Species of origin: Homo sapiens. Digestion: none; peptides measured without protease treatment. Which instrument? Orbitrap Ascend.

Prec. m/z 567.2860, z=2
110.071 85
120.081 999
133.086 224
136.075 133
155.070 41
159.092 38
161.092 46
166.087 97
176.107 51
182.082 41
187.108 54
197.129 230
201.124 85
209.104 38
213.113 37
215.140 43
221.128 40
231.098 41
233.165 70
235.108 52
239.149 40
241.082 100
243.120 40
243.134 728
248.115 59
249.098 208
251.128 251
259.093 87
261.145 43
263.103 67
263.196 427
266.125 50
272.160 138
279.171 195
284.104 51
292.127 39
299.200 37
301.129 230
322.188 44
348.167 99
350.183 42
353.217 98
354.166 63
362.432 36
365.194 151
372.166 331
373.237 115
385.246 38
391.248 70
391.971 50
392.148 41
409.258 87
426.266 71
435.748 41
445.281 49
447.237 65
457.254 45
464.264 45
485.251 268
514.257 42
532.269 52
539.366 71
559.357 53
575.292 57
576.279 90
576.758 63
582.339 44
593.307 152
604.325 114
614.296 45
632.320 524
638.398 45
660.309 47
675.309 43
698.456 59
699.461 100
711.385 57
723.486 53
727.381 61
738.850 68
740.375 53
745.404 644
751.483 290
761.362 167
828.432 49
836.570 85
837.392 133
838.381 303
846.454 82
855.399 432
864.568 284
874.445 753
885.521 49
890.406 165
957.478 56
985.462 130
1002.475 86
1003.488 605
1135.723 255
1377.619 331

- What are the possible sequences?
  QHVVEFDFL - 0.99

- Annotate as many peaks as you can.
  110.071 → Imm-H
120.081 → Imm-F
248.115 → b2-H2O
249.098 → b2-NH3
266.125 → b2
279.171 → y2
348.167 → b3-NH3
365.194 → b3
392.148 → int EFD
447.237 → b4-NH3
464.264 → b4
575.292 → b5-H2O
576.279 → b5-NH3
593.307 → b5
740.375 → b6
837.392 → b7-H2O
838.381 → b7-NH3
855.399 → b7
1002.475 → b8

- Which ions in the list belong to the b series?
  b2, b3, b4, b5, b6, b7 and b8.

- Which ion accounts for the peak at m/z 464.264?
  For m/z 464.264, the assignment is b4: the first 4 residues (QHVV), charge 1+.

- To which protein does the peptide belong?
  DNA topoisomerase I, mitochondrial (TOP1MT, Q969P6), residues 358 to 366.